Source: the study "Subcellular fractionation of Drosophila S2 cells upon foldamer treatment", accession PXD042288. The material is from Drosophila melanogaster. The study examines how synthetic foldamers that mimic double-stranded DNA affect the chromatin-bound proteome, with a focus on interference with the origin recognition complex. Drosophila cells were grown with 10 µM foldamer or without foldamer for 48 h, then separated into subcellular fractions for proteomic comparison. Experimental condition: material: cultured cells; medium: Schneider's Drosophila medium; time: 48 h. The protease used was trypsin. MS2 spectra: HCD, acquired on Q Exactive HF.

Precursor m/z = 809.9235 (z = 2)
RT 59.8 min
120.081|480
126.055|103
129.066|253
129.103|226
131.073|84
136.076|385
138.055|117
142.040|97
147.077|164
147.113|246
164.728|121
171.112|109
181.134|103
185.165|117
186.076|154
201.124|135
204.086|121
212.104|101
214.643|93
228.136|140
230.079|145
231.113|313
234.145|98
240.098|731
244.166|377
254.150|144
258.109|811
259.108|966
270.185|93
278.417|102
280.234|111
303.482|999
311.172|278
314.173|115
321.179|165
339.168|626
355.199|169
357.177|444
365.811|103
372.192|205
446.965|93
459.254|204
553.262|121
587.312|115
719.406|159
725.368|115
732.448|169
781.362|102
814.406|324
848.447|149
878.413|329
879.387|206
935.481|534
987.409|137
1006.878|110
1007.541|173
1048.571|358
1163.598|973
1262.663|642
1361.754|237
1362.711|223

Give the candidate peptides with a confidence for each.
EQVVDLSEFLSQPK 99%

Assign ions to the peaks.
y1: 147.113
y2: 244.166
y4: 459.254
y6: 719.406
y7: 848.447
y8: 935.481
y9: 1048.571
y10: 1163.598
y11: 1262.663
y12: 1361.754
b2: 258.109
b3: 357.177
y1-H2O: 129.103
y3-NH3: 355.199
b2-H2O: 240.098
b3-H2O: 339.168
b5-H2O: 553.262
internal LS: 201.124
internal QV: 228.136
internal VVD: 314.173
Imm-F: 120.081

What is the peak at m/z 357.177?
m/z 357.177: b3, the first 3 residues (EQV), charge 1+.

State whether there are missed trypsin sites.
Count: 0.